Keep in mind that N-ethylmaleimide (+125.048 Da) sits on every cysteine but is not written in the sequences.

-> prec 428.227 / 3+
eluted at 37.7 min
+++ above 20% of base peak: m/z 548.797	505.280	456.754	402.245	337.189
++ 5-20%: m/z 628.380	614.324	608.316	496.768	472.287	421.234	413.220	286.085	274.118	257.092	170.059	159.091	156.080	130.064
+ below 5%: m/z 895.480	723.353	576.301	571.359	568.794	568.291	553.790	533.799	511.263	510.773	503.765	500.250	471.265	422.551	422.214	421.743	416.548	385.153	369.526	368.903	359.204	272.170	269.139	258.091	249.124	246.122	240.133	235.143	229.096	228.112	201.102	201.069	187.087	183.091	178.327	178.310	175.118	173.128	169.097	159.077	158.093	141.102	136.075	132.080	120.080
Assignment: WSPAARPDLGGR
Reliability: high
Modifications: none
Molecular formula: C56H87N19O16
Theoretical neutral mass: 1281.6578 Da
Order not shown by the fragments: A5-R6, P7-D8, L9-G11
Peaks accounted for: 505.280 y10++, 548.797 y11++, 456.754 y9++, 337.189 y10+++, 402.245 y4, 159.091 immonium W, 421.234 y8++, 608.316 PAARPD internal, 614.324 y6, 496.768 y10-NH3++, 274.118 b2, 246.122 a2, 175.118 y1, 422.551 precursor-NH3+++, 169.097 PA internal, 141.102 PA-CO internal, 158.093 y1-NH3, 240.133 PAA internal, 895.480 y9-NH3, 500.250 y5-NH3

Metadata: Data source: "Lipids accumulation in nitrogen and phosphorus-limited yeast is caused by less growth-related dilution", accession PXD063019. Organisms in this study: Yarrowia lipolytica and Rhodotorula toruloides. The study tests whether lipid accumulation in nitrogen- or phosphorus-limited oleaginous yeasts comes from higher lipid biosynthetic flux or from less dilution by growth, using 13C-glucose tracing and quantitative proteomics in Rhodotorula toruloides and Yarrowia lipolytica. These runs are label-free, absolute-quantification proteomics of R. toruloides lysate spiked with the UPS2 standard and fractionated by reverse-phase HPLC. Recorded for this sample: strain: IFO0880; material: cells; method: label-free data-dependent acquisition, Orbitrap Fusion Lumos. Digest: trypsin. The fragmentation method was HCD.